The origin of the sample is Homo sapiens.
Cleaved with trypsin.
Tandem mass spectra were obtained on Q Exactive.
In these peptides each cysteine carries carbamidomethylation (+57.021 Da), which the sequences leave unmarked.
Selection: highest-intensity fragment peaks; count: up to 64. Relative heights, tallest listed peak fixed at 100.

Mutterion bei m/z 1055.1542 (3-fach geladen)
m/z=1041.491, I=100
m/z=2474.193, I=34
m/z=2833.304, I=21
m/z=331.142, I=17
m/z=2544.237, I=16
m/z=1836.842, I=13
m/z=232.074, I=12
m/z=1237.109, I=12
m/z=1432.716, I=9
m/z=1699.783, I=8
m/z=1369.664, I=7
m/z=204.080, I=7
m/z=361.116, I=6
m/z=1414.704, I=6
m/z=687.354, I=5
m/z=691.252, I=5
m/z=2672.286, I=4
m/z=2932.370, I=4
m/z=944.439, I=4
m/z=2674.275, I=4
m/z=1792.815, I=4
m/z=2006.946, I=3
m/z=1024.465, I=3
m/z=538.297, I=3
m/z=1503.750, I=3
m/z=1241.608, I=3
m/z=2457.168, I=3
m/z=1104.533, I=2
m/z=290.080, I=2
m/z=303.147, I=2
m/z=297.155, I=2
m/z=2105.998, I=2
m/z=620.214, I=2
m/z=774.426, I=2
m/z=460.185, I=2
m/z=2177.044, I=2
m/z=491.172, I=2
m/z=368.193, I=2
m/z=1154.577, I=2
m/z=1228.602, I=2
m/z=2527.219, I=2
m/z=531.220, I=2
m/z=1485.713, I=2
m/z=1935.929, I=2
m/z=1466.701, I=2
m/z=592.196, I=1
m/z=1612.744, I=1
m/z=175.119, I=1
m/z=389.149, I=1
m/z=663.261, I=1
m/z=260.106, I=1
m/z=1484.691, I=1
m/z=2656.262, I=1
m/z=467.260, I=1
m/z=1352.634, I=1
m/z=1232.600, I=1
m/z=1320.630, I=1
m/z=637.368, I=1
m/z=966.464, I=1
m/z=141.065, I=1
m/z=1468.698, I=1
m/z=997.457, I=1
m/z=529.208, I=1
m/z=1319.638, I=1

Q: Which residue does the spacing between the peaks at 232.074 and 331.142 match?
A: A difference of 99.068 is observed; it matches valine (V), residue mass 99.068.

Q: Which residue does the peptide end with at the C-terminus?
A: The residue is arginine (R).

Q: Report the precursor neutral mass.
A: The m/z less the proton mass (1.00728), all multiplied by 3, is 3162.441 Da.

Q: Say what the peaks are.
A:
- y1, 175.119
- y5, 687.354
- y7, 944.439
- y8, 1041.491
- y9, 1154.577
- y10, 1241.608
- y11, 1369.664
- y12, 1484.691
- y13, 1612.744
- y14, 1699.783
- y15, 1836.842
- y17, 2006.946
- y18, 2105.998
- y19, 2177.044
- y22²⁺, 1237.109
- y23, 2544.237
- y25, 2833.304
- y26, 2932.370
- y26²⁺, 1466.701
- b2, 232.074
- b3, 331.142
- b4, 491.172
- b5, 620.214
- b6, 691.252
- y8-NH3, 1024.465
- y11-NH3, 1352.634
- y23-NH3, 2527.219
- y24-NH3, 2656.262
- a2, 204.080
- a3, 303.147
- a6, 663.261
- internal-VC, 260.106
- internal-CE, 290.080
- internal-PAQ, 297.155
- internal-CEA, 361.116
- internal-APAQ, 368.193
- internal-VCE, 389.149
- internal-AVCE, 460.185
- internal-PAQAV, 467.260
- internal-PAQAVA, 538.297

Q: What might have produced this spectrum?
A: CAVCEAPAQAVAVHSQDQSIPPCPQTWR, 99%